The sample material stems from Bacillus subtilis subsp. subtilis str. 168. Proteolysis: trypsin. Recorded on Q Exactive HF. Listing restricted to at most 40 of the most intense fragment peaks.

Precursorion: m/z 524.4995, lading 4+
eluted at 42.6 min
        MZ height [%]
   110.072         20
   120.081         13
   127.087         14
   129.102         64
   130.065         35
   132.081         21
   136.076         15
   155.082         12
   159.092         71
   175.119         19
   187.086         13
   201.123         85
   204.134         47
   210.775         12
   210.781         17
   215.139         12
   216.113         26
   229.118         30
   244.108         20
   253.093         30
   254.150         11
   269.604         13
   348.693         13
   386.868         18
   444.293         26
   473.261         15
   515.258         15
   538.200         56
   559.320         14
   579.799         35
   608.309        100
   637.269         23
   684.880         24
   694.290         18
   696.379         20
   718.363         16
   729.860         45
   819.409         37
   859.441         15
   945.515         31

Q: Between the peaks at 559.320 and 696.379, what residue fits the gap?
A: Observed 137.059, residue mass 137.059, matched to histidine (H).

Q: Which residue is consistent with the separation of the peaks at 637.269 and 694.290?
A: The gap amounts to 57.021; the matching residue is glycine (G) at residue mass 57.021.

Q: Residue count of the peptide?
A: A total of 19 residues.

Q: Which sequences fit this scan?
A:
1. DHNNGVGWGPTTYHDGVLR, 0.99

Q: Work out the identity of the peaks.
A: 110.072 = Imm-H, 127.087 = int GP-CO, 136.076 = Imm-Y, 155.082 = int GP, 159.092 = Imm-W, 175.119 = y1, 216.113 = int GW-CO, 244.108 = int GW, 253.093 = b2, 269.604 = b5^2, 348.693 = y6^2, 386.868 = y10^3, 444.293 = y4, 538.200 = b5, 559.320 = y5, 579.799 = y10^2, 608.309 = y11^2, 637.269 = b6, 694.290 = b7, 696.379 = y6, 729.860 = y13^2, 859.441 = y7

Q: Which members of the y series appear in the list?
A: y1, y4, y5, y6, y7, y10, y11 and y13.

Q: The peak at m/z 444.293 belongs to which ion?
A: m/z 444.293 corresponds to y4, i.e. the last 4 residues (GVLR), charge 1+.

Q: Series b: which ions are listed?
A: b2, b5, b6 and b7.

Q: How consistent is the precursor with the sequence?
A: The m/z calculates to 524.4990, so the error is +1.0 ppm.